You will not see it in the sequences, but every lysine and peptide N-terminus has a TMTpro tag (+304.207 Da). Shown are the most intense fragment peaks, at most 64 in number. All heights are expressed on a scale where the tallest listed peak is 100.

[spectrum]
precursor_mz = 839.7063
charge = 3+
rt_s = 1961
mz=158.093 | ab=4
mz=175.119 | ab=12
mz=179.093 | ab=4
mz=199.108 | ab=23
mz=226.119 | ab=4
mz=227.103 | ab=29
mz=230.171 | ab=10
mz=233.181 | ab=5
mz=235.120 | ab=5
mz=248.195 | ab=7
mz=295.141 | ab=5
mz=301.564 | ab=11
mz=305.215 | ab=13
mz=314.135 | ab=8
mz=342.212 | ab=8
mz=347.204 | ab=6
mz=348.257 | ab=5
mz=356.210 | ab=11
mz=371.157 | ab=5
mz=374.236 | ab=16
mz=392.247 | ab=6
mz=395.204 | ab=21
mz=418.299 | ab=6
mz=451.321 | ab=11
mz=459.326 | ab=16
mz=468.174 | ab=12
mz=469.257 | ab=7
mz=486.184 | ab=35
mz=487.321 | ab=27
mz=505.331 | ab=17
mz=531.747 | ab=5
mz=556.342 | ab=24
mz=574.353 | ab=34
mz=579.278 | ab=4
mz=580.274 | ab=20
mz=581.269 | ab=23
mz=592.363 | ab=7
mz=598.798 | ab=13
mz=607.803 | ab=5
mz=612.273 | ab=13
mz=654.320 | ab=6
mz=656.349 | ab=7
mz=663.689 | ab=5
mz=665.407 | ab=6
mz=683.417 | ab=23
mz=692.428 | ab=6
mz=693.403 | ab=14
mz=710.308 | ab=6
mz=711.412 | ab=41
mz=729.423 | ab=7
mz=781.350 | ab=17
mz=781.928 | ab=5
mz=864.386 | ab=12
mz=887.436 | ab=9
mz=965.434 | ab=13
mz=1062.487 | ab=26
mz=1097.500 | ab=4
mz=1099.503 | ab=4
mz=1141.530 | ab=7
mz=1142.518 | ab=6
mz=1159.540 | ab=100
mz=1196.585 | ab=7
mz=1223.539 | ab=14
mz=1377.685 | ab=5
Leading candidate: SIS[Phospho]HPESGDPPTM[Oxidation]AEGEGYR, fair; or SISHPES[Phospho]GDPPTM[Oxidation]AEGEGYR, speculative
Localization is not certain.
From protein: Acyl-coenzyme A thioesterase 11 (Acot11, Q8VHQ9)
Protein's organism: Mus musculus
Labelled peaks (top candidate): y1-17 at 158.093 | y1 at 175.119 | cleaved tag at 305.215 | PES internal at 314.135 | b4-98^2+ at 356.210 | PESG internal at 371.157 | b1 at 392.247 | y3 at 395.204 | b6-98^2+ at 469.257 | PESGD internal at 486.184 | b2-18 at 487.321 | b2 at 505.331 | b3-98 at 574.353 | y11-64^2+ at 580.274 | y5 at 581.269 | b9-98^2+ at 598.798 | y11^2+ at 612.273 | b3-18 at 654.320 | y6 at 710.308 | b4-98 at 711.412 | y7 at 781.350 | y8-64 at 864.386 | y9-64 at 965.434 | y10-64 at 1062.487 | y11-64 at 1159.540 | b9-98 at 1196.585 | y11 at 1223.539

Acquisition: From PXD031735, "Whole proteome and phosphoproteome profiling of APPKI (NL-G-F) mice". The biological material was derived from Mus musculus. Conditions of this sample: material: brain. Proteolytic enzyme: trypsin. Spectra from Q Exactive HF, fragmentation method HCD.